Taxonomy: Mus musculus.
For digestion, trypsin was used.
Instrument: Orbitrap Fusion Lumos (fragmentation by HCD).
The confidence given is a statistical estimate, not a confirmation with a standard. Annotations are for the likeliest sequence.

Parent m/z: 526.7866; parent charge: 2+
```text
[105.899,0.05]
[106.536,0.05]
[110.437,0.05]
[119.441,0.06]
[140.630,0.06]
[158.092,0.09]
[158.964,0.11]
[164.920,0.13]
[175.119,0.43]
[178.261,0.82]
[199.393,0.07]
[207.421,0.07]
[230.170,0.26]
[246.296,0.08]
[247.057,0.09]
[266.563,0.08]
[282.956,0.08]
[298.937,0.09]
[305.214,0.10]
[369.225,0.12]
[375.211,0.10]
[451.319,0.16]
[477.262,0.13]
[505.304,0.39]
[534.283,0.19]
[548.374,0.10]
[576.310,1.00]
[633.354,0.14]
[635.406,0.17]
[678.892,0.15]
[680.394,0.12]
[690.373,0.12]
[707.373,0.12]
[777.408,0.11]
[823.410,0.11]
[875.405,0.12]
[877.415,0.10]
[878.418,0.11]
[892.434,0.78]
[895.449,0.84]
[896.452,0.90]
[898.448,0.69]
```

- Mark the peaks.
  576.310 (y6); 175.119 (y1); 534.283 (b3); 633.354 (b4); 477.262 (b2); 690.373 (b5); 777.408 (b6); 305.214 (intact tag); 158.092 (y1-17)

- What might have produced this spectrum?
  [TMTpro]-GDGVGSTR
Posterior probability: 0.99

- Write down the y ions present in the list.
  y1 and y6.

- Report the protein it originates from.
  Protein PRRC2A (Prrc2a, Q7TSC1), residues 619 to 626.

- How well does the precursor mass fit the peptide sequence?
  From the calculated m/z, 526.7864, an error of +0.4 ppm follows.